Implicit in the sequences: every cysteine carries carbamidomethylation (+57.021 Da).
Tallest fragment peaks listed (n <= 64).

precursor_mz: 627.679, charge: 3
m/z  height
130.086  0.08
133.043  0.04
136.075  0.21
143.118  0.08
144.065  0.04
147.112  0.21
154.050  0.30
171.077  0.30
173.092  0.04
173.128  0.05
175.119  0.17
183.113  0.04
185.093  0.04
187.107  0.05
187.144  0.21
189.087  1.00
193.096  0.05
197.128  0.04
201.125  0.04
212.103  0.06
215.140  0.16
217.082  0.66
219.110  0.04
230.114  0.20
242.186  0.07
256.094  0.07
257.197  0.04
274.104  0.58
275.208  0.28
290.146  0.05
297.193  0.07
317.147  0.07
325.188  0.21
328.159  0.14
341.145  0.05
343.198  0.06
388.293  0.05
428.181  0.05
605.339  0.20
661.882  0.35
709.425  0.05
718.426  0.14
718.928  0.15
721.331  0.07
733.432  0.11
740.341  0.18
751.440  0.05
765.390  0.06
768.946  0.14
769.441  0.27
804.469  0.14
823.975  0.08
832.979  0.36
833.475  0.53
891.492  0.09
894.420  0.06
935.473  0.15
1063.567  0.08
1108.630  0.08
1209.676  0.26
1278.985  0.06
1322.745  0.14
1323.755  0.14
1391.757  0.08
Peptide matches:
1) SEGATILTGGSRPEHLKK [almost certain]
PTMs: none
Intensity explained: 68%
Observed mass: 1880.015 Da
Order not shown by the fragments: S1-E2, G9-R12, P13-H15
Identified fragments:
* 147.112 = y1
* 275.208 = y2
* 388.293 = y3
* 751.440 = y6
* 1108.630 = y10
* 1209.676 = y11
* 605.339 = y11++
* 1322.745 = y12
* 661.882 = y12++
* 718.426 = y13++
* 768.946 = y14++
* 804.469 = y15++
* 832.979 = y16++
* 217.082 = b2
* 274.104 = b3
* 130.086 = y1-NH3
* 257.197 = y2-H2O
* 733.432 = y6-H2O
* 709.425 = y13-H2O++
* 823.975 = y16-H2O++
* 256.094 = b3-H2O
* 428.181 = b5-H2O
* 189.087 = a2
* 173.092 = internal AT
* 187.144 = internal TI-CO
* 197.128 = internal TI-H2O
* 212.103 = internal GAT-H2O
* 215.140 = internal TI
* 230.114 = internal GAT
* 242.186 = internal LK
* 343.198 = internal GATI
* 718.928 = y13++ 13C
* 833.475 = y16++ 13C
* 1323.755 = y12 13C

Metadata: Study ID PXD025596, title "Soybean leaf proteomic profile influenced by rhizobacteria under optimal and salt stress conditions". Sample from Glycine max. Experimental condition: material: leaf; setting: growth chamber, vermiculite; time: 28 days after planting. The proteins had been digested by trypsin. Instrument = Q Exactive HF.